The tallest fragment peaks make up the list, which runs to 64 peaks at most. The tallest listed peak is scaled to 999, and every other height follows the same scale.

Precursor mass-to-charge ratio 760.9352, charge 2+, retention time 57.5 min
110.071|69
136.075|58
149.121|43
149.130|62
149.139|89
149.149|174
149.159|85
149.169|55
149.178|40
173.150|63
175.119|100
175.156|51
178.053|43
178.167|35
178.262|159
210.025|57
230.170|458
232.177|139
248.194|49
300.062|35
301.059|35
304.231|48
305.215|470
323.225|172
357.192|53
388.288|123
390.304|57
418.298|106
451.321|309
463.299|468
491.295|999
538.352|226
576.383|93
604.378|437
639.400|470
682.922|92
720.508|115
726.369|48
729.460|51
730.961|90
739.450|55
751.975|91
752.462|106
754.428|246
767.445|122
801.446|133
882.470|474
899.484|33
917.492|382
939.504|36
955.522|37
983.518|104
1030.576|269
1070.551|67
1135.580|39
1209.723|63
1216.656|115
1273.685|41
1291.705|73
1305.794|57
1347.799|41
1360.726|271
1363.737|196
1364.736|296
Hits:
- [TMTpro]-WIYDTSK[TMTpro] (prob. 99%)
Monoisotopic mass: 1519.8532 Da | Mass error: +1.8 ppm | Share of listed intensity explained: 55% | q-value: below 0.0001 | Measured neutral mass: 1519.856 Da
Explained peaks: 136.075 -> imm(Y), 305.215 -> tag ion, 451.321 -> y1, 463.299 -> a1, 491.295 -> b1, 538.352 -> y2, 576.383 -> a2, 604.378 -> b2, 639.400 -> y3, 739.450 -> a3, 754.428 -> y4, 767.445 -> b3, 882.470 -> b4, 899.484 -> y5-H2O, 917.492 -> y5, 955.522 -> a5, 983.518 -> b5, 1030.576 -> y6, 1070.551 -> b6

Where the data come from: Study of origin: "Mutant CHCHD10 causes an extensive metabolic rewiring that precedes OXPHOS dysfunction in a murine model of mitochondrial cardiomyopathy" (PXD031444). Source organism: Mus musculus. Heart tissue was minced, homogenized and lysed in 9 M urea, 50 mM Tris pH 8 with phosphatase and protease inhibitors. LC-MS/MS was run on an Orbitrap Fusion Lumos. Conditions of this sample: material: heart. The proteins had been digested by trypsin. For these measurements the instrument was Orbitrap Fusion Lumos and fragmentation was done by HCD.